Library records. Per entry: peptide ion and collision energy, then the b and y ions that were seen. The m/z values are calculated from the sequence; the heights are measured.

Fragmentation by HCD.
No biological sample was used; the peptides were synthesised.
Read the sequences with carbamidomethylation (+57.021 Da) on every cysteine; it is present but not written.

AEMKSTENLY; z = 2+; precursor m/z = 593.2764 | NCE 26
182.081 (622) "y_1" / 201.087 (323) "b_2" / 295.165 (192) "y_2" / 332.127 (35) "b_3"
389.176 (18) "b_7++" / 409.208 (20) "y_3" / 446.197 (290) "b_8++" / 460.222 (34) "b_4"
493.237 (8) "y_8++" / 502.740 (122) "b_9++" / 538.251 (5) "y_4" / 547.254 (23) "b_5"
648.302 (33) "b_6" / 726.330 (9) "y_6" / 777.345 (196) "b_7" / 854.425 (68) "y_7"
891.388 (999) "b_8" / 985.466 (186) "y_8" / 1004.472 (384) "b_9" / 1114.509 (7) "y_9"

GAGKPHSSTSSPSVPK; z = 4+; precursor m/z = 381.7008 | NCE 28
129.066 (119) "b_2" / 147.113 (121) "y_1" / 244.166 (999) "y_2" / 264.163 (564) "y_5++"
274.651 (46) "b_6++" / 318.167 (78) "b_7++" / 343.234 (69) "y_3" / 361.683 (94) "b_8++"
412.206 (152) "b_9++" / 430.266 (261) "y_4" / 455.723 (100) "b_10++" / 499.239 (101) "b_11++"
527.319 (302) "y_5" / 548.294 (72) "b_6"

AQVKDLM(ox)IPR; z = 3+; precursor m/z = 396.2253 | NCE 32
136.589 (30) "y_2++" / 175.119 (379) "y_1" / 193.132 (15) "y_3++" / 200.103 (404) "b_2"
272.172 (999) "y_2" / 299.171 (32) "b_3" / 323.191 (20) "y_5++" / 385.256 (452) "y_3"
444.752 (482) "y_7++" / 494.286 (77) "y_8++" / 532.291 (207) "y_4" / 542.293 (102) "b_5"
645.375 (223) "y_5" / 655.377 (85) "b_6" / 760.402 (679) "y_6" / 802.413 (15) "b_7"
888.497 (125) "y_7"

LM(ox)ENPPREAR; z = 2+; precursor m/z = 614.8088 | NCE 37
175.119 (499) "y_1" / 246.156 (999) "y_2" / 261.127 (146) "b_2" / 363.206 (559) "y_6++"
375.199 (92) "y_3" / 420.228 (680) "y_7++" / 484.749 (263) "y_8++" / 504.212 (62) "b_4"
628.353 (80) "y_5" / 725.405 (245) "y_6" / 839.448 (67) "y_7" / 968.491 (60) "y_8"
983.461 (79) "b_8" / 1054.499 (70) "b_9"

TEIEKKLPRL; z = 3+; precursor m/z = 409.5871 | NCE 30
132.102 (22) "y_1" / 193.132 (29) "y_3++" / 231.098 (401) "b_2" / 249.674 (13) "y_4++"
288.203 (22) "y_2" / 313.721 (36) "y_5++" / 344.182 (37) "b_3" / 365.211 (6) "b_6++"
377.769 (436) "y_6++" / 385.256 (985) "y_3" / 421.753 (17) "b_7++" / 442.290 (400) "y_7++"
473.224 (21) "b_4" / 498.340 (602) "y_4" / 498.832 (999) "y_8++" / 548.330 (14) "b_9++"
563.353 (567) "y_9++" / 601.319 (8) "b_5" / 626.435 (609) "y_5" / 729.414 (25) "b_6"
754.530 (246) "y_6" / 883.572 (124) "y_7"

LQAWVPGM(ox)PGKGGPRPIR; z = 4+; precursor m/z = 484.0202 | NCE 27
175.119 (19) "y_1" / 193.132 (8) "y_3++" / 242.150 (291) "b_2" / 288.203 (7) "y_2"
313.187 (87) "b_3" / 345.545 (21) "y_10+++" / 376.730 (7) "y_7++" / 385.256 (51) "y_3"
394.557 (28) "y_11+++" / 413.564 (7) "y_12+++" / 440.777 (8) "y_8++" / 445.915 (753) "y_13+++"
469.288 (6) "y_9++" / 478.938 (252) "y_14+++" / 499.266 (19) "b_4" / 517.815 (240) "y_10++"
540.965 (50) "y_15+++" / 564.644 (183) "y_16+++" / 591.332 (24) "y_11++" / 598.335 (15) "b_5"
607.330 (26) "y_17+++" / 619.843 (50) "y_12++" / 668.369 (999) "y_13++" / 717.904 (115) "y_14++"
752.409 (12) "b_7" / 810.943 (16) "y_15++"

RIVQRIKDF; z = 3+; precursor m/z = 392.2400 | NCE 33
166.086 (593) "y_1" / 270.192 (290) "b_2" / 281.113 (114) "y_2" / 327.214 (628) "b_5++"
369.261 (232) "b_3" / 383.756 (225) "b_6++" / 409.208 (60) "y_3" / 447.803 (999) "b_7++"
453.264 (16) "y_7++" / 497.319 (313) "b_4" / 505.317 (753) "b_8++" / 522.292 (12) "y_4"
653.421 (11) "b_5" / 678.393 (18) "y_5" / 766.505 (28) "b_6" / 806.452 (32) "y_6"
905.520 (39) "y_7" / 1018.604 (12) "y_8"

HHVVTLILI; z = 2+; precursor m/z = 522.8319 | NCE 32
132.102 (809) "y_1" / 245.186 (627) "y_2" / 574.310 (208) "b_5" / 687.394 (999) "b_6"
800.478 (795) "b_7"